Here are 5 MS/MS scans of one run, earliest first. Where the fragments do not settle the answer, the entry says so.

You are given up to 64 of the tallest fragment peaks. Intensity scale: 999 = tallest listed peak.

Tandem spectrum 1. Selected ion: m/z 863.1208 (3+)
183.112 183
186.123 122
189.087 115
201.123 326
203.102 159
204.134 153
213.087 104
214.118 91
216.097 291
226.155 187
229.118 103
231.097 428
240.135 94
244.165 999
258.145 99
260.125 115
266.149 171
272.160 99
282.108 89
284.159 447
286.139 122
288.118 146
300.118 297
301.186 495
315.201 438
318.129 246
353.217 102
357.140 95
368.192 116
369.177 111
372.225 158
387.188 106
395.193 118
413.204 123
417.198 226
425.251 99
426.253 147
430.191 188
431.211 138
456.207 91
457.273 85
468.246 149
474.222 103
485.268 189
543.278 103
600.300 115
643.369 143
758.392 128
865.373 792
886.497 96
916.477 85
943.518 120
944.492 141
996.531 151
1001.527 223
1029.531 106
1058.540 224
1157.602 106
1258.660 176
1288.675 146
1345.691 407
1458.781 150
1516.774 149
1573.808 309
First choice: ISTEVGITNVDLSTVD(+57.02)KDQSIAPK 40% / ISTEVGITNVDLSTVDK(+57.02)DQSIAPK 30% / ISTEVGITNVDLSTVDKD(+57.02)QSIAPK 5% / something unlisted 25%
The doubt is over which residue is modified.
Annotated peaks, taking the likeliest candidate:
- 244.165: y(2)+
- 315.201: y(3)+
- 643.369: y(6)+
- 758.392: y(7)+
- 886.497: y(8)+
- 1058.540: y(9)+
- 1157.602: y(10)+
- 1258.660: y(11)+
- 1345.691: y(12)+
- 1458.781: y(13)+
- 1573.808: y(14)+
- 944.492: y(17)++
- 1029.531: y(19)++
- 201.123: b(2)+
- 431.211: b(4)+
- 226.155: y(2)-H2O+
- 183.112: b(2)-H2O+
- 284.159: b(3)-H2O+
- 413.204: b(4)-H2O+
- 996.531: b(10)-H2O+
- 272.160: int. GIT
- 286.139: int. EVG
- 300.118: int. STE-H2O
- 318.129: int. STE
- 387.188: int. TEVG
- 417.198: int. STEV
- 430.191: int. TNVD

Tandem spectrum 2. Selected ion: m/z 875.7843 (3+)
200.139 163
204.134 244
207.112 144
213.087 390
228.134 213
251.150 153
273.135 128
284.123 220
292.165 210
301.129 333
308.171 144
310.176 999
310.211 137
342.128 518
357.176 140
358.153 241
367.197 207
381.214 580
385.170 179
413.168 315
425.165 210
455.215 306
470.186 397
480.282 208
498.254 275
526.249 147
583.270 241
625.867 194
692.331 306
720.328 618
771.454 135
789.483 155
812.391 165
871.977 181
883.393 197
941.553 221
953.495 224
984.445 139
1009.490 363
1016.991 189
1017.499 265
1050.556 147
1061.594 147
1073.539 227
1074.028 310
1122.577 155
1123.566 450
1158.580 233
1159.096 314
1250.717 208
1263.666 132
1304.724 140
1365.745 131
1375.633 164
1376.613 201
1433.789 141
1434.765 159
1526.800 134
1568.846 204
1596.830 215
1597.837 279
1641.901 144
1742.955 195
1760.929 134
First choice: APDELH(+57.02)YTYLDTFGRPVIVAYK 70% / (+57.02)-APDELHYTYLDTFGRPVIVAYK 15% / something unlisted 15%
The doubt is over which residue is modified.
Annotated peaks, taking the likeliest candidate:
- 310.176: y(2)+
- 381.214: y(3)+
- 480.282: y(4)+
- 789.483: y(7)+
- 1250.717: y(11)+
- 625.867: y(11)++
- 1365.745: y(12)+
- 1641.901: y(14)+
- 1742.955: y(15)+
- 871.977: y(15)++
- 953.495: y(16)++
- 1050.556: y(17)++
- 284.123: b(3)+
- 413.168: b(4)+
- 526.249: b(5)+
- 720.328: b(6)+
- 883.393: b(7)+
- 984.445: b(8)+
- 1375.633: b(11)+
- 1016.991: b(17)++
- 1073.539: b(18)++
- 1158.580: b(20)++
- 292.165: y(2)-H2O+
- 385.170: a(4)+
- 498.254: a(5)+
- 310.211: int. PVI
- 342.128: int. PDE
- 455.215: int. PDEL
- 1017.499: b(17)++ M+1

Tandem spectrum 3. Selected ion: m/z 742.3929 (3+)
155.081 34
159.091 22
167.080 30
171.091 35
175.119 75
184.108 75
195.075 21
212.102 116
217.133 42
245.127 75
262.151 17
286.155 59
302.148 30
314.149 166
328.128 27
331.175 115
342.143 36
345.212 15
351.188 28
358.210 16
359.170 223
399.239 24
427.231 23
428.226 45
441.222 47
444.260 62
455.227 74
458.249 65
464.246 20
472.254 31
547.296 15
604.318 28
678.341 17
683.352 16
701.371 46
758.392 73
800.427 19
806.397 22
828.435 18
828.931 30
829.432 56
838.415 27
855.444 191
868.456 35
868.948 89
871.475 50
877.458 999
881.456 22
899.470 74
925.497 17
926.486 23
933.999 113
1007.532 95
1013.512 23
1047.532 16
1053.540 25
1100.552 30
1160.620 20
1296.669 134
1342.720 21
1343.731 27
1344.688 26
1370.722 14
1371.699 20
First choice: (+57.02)-GPFLPGFRPVSSAPGPGWVSR 70% / something unlisted 30%
Annotated peaks:
- 175.119: y(1)+
- 262.151: y(2)+
- 547.296: y(4)+
- 604.318: y(5)+
- 701.371: y(6)+
- 351.188: y(6)++
- 758.392: y(7)+
- 855.444: y(8)+
- 428.226: y(8)++
- 926.486: y(9)+
- 1013.512: y(10)+
- 1100.552: y(11)+
- 1296.669: y(13)+
- 800.427: y(15)++
- 828.931: y(16)++
- 877.458: y(17)++
- 933.999: y(18)++
- 1007.532: y(19)++
- 212.102: b(2)+
- 359.170: b(3)+
- 472.254: b(4)+
- 1370.722: b(13)+
- 245.127: y(2)-NH3+
- 838.415: y(8)-NH3+
- 455.227: y(9)-NH3++
- 868.456: y(17)-H2O++
- 868.948: y(17)-NH3++
- 184.108: a(2)+
- 331.175: a(3)+
- 444.260: a(4)+
- 1342.720: a(13)+
- 155.081: int. PG
- 286.155: int. WV
- 302.148: int. PGF
- 358.210: int. PFL
- 458.249: int. PGFR
- 159.091: imm(W)
- 829.432: y(16)++ M+1
- 1343.731: a(13)+ M+1

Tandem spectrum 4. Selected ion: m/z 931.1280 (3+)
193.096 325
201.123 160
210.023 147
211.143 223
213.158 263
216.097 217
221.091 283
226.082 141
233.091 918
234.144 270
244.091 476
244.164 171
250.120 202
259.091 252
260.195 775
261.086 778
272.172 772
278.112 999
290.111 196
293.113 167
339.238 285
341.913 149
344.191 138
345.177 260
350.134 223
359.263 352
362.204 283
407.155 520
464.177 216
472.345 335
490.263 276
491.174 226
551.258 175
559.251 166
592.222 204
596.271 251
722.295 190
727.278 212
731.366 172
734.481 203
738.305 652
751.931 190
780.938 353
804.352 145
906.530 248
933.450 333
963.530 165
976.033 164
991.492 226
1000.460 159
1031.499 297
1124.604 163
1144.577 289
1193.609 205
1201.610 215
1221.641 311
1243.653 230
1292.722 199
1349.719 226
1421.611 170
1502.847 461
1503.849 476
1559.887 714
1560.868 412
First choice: YNEE(+57.02)TFGYEVPIKEEGDYVLVLK 25% / YNEETFGYE(+57.02)VPIKEEGDYVLVLK 10% / YNE(+57.02)ETFGYEVPIKEEGDYVLVLK 10% / YNEETFGYEVPIKEE(+57.02)GDYVLVLK 10% / something unlisted 45%
The doubt is over which residue is modified.
Annotated peaks, taking the likeliest candidate:
- 260.195: y(2)+
- 359.263: y(3)+
- 472.345: y(4)+
- 734.481: y(6)+
- 906.530: y(8)+
- 1292.722: y(11)+
- 1502.847: y(13)+
- 751.931: y(13)++
- 976.033: y(17)++
- 278.112: b(2)+
- 407.155: b(3)+
- 261.086: b(2)-NH3+
- 250.120: a(2)+
- 339.238: int. PIK
- 350.134: int. GYE
- 1503.849: y(13)+ M+1

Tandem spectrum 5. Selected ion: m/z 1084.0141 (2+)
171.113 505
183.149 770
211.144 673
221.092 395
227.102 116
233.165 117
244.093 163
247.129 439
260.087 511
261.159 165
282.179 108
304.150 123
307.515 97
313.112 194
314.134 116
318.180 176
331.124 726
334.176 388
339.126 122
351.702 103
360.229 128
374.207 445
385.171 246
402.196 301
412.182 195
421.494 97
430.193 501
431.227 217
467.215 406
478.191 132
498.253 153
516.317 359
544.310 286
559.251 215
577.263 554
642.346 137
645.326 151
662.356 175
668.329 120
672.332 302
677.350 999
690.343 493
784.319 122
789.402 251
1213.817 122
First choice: SGDAVFLVNEGAGSGEPLYGLD 90%
Molecular formula: C95H143N23O35; Backbone bonds with an ion: 9 of 21; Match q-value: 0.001; Order not shown by the fragments: S1-D3, V8-E16, P17-L18, L21-D22
Annotated peaks:
- 247.129: y(2)+
- 304.150: y(3)+
- 467.215: y(4)+
- 677.350: y(6)+
- 260.087: b(3)+
- 331.124: b(4)+
- 430.193: b(5)+
- 577.263: b(6)+
- 690.343: b(7)+
- 313.112: b(4)-H2O+
- 412.182: b(5)-H2O+
- 559.251: b(6)-H2O+
- 672.332: b(7)-H2O+
- 402.196: a(5)+
- 171.113: int. AV
- 183.149: int. PL-CO
- 211.144: int. PL
- 221.092: int. YG
- 227.102: int. EP
- 233.165: int. FL-CO
- 244.093: int. NE
- 261.159: int. FL
- 318.180: int. AVF
- 334.176: int. LYG
- 360.229: int. VFL
- 374.207: int. PLY
- 431.227: int. PLYG
- 544.310: int. PLYGL

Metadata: Sampled organism(s): Homo sapiens. Recorded for this sample: run type: fraction series; strain: 143B osteosarcoma-derived cybrid; genotype: lacking mitochondrial MT-CO2 (Cox2); extract: blue-native gel slice, in-gel tryptic digest; fraction: 32. Enzyme: trypsin. Recorded with HCD fragmentation (instrument: Q Exactive).